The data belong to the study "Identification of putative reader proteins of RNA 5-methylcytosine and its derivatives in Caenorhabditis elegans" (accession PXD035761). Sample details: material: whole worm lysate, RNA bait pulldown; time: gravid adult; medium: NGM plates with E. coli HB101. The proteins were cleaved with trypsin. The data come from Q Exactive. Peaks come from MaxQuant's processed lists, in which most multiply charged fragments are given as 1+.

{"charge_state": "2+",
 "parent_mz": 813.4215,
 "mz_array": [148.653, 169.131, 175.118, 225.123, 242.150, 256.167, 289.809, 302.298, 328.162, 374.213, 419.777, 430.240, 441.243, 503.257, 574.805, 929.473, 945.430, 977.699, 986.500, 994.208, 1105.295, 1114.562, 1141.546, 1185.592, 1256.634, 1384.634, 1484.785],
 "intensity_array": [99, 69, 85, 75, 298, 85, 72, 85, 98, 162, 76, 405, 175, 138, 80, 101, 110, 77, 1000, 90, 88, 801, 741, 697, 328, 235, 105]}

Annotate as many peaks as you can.
175.118: y1, 374.213: y3, 503.257: y4, 929.473: y8, 986.500: y9, 1114.562: y10, 1185.592: y11, 1256.634: y12, 256.167: b3, 441.243: b5, 242.150: int(QI), 328.162: int(AAQG)

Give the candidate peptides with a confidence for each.
AALNAAQGGQQIEAQR
Confidence in the match: near certain, 99%
Alternatives: none

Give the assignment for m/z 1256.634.
Assignment for m/z 1256.634: y12, i.e. the last 12 residues (AAQGGQQIEAQR), charge 1+.

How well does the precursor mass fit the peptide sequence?
Expected m/z 813.4213; deviation +0.2 ppm.